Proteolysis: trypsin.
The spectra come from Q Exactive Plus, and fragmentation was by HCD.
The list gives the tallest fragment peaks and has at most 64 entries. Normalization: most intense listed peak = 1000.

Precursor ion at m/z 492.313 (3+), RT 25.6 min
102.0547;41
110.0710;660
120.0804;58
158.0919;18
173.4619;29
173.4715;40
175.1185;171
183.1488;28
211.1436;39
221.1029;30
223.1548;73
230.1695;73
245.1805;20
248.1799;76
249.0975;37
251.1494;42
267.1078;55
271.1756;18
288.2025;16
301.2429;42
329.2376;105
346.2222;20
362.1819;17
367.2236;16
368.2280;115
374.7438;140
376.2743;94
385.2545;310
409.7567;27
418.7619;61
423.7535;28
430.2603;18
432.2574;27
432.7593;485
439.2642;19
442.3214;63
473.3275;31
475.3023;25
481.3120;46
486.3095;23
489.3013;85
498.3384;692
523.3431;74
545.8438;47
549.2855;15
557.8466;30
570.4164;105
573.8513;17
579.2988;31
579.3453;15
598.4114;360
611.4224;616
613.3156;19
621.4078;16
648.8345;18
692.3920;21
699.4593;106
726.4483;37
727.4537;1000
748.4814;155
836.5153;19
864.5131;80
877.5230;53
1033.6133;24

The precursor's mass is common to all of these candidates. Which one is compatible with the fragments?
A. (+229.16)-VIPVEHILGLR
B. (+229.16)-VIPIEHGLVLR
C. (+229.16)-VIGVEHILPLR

C, (+229.16)-VIGVEHILPLR. Matched b and y fragment ions: 6 for A, 6 for B and 19 for C.

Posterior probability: 99%
Matched peaks:
- b5, 727.4537
- y4, 498.3384
- imm. H, 110.0710
- y5, 611.4224
- b6++, 432.7593
- b4, 598.4114
- y3, 385.2545
- y1, 175.1185
- y6, 748.4814
- y6++, 374.7438
- y3-NH3, 368.2280
- a5, 699.4593
- b1, 329.2376
- a4, 570.4164
- b7++, 489.3013
- b6, 864.5131
- int HI-CO, 223.1548
- whole tag, 230.1695
- b2, 442.3214
- int EH, 267.1078
- y7, 877.5230
- b8++, 545.8438
- y4-NH3, 481.3120
- a1, 301.2429
- int HI, 251.1494
- imm. E, 102.0547
- int LP, 211.1436
- int EH-H2O, 249.0975
- int LP-CO, 183.1488
- b6-H2O++, 423.7535
- y9, 1033.6133
- precursor-H2O+++, 486.3095
- a6, 836.5153
- y7++, 439.2642
- y2-NH3, 271.1756
- y7-H2O++, 430.2603
- y1-NH3, 158.0919
- y10++, 573.8513
- y2, 288.2025